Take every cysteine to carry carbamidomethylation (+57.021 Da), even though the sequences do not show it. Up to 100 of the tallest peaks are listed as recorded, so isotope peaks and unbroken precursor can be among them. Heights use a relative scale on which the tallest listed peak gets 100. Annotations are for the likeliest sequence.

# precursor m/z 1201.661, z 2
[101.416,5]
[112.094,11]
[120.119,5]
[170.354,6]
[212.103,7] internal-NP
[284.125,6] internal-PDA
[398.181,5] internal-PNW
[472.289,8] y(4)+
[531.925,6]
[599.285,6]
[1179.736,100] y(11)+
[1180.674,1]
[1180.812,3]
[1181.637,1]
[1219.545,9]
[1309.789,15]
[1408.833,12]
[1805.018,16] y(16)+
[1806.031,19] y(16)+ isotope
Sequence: LPDASNPNWVEPGIILTIPSIR
Est. probability: 0.60
Not ruled out: anything else, 0.40
Observed mass: 2401.307 Da

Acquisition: The sample: organism: Treponema pedis; material: cell pellet. Digestion enzyme: trypsin. What were the spectra measured on? Q Exactive.